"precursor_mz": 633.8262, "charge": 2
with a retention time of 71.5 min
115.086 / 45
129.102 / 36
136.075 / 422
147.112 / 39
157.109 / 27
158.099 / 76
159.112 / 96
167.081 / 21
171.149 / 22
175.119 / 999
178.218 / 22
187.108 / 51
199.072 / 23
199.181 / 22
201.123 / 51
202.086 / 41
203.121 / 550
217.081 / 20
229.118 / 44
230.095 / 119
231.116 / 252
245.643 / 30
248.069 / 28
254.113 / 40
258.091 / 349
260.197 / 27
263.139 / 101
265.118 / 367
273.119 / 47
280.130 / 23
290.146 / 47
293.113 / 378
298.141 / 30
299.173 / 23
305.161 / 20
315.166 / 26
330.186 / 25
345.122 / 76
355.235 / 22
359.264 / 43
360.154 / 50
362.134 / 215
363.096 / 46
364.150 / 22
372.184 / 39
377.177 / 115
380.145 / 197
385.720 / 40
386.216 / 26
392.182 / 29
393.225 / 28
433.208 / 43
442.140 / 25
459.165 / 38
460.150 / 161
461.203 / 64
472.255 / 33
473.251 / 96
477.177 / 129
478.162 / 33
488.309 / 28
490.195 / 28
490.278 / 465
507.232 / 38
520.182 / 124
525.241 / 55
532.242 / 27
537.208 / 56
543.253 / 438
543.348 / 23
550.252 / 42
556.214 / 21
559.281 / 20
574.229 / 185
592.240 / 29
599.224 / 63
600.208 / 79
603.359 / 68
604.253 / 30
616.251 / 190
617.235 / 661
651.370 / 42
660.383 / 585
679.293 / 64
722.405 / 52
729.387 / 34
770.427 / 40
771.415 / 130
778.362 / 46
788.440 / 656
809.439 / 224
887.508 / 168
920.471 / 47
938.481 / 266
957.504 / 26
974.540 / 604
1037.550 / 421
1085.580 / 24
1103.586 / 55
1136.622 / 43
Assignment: YESVQGLPAFR (confidence 99%)
Modified residues: none; Formula: C58H87N15O17; Bond coverage: 9 of 10; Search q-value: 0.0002; Protein's organism: Homo sapiens; Observed mass: 1265.638 Da; Peptide ends: one end was not made by the enzyme
Annotation:
175.12  y1
788.44  y7
974.54  y9
660.38  y6
490.28  y4
136.08  immonium Y
293.11  b2
265.12  a2
362.13  b3-18
380.15  b3
887.51  y8
771.42  y7-17
159.11  internal SV-28
473.25  y4-17
603.36  y5
461.20  b4-18
1103.59  y10
187.11  internal SV
393.23  y3
157.11  y1-18
315.17  internal SVQ
1085.58  y10-18
299.17  internal QGL
199.07  internal ES-18
305.16  y2-17
217.08  internal ES

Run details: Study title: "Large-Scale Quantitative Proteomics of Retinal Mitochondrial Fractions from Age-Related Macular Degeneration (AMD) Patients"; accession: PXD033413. The sample analysed here came from Homo sapiens. The sample: material: retinal pigment epithelium, organelle-enriched fraction; clinical group: early AMD (Minnesota Grading System stage 2). The digest was prepared with trypsin. Data were collected on Orbitrap Fusion Lumos.